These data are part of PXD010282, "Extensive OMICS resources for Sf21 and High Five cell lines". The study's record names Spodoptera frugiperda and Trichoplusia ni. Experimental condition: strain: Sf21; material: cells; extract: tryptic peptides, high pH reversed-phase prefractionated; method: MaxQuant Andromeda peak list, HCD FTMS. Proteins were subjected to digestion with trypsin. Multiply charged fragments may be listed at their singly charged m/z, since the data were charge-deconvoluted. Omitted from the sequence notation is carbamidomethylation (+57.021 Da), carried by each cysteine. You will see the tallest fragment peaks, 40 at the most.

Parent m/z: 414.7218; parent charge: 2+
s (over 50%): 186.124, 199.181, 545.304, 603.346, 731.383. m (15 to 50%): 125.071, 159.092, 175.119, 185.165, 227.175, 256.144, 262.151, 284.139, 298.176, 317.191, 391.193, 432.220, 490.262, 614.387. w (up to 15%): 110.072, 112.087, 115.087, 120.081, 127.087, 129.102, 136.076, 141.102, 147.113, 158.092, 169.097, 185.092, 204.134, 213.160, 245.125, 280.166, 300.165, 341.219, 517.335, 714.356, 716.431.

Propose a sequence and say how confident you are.
- PWLDAAR, probability 0.99

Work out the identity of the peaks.
112.09 immonium R-NH3, 158.09 y1-NH3, 159.09 immonium W, 175.12 y1, 256.14 a2, 284.14 b2, 300.17 y3-NH3, 317.19 y3, 432.22 y4, 545.30 y5, 714.36 y6-NH3, 731.38 y6

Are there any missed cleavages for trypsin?
Missed cleavages: none.

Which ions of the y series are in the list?
y1, y3, y4, y5 and y6.

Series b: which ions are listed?
b2.